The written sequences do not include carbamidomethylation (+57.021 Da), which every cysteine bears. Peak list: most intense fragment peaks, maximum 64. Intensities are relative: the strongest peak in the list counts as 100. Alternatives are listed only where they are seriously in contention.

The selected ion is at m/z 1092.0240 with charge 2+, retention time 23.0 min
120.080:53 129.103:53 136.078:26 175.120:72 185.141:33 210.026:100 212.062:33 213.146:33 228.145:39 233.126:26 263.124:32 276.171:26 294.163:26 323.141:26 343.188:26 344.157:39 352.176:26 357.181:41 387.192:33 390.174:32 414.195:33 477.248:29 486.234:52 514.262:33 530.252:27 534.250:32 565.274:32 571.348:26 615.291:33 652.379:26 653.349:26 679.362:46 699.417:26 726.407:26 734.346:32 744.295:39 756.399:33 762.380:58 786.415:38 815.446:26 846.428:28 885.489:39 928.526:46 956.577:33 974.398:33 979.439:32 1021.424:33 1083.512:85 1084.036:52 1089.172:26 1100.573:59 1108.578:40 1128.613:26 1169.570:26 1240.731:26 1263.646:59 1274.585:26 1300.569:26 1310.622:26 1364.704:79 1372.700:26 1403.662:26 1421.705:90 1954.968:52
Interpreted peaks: 175.120 y1 +R; 786.415 y6; 885.489 y7 +V; 1100.573 y9 +SQ; 1263.646 y10 +Y; 1364.704 y11 +T; 1421.705 y12 +G; 1954.968 y16; 486.234 b4; 1083.512 p-NH3++; 387.192 internal KEE; 120.080 imm(F); 136.078 imm(Y)
Top candidate: NNKEEFGTYSQVSTYFLR
Match confidence: secure
PTMs: none | Mass error: +0.2 ppm | Matched intensity: 30% | Cleavages seen: 9 of 17 | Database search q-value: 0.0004 | Measured neutral mass: 2182.033 Da

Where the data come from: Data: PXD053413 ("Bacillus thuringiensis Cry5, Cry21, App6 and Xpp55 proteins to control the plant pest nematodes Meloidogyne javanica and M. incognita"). Taxonomy: Bacillus thuringiensis. Proteins were cut into peptides with trypsin. Analysis was carried out on TripleTOF 6600.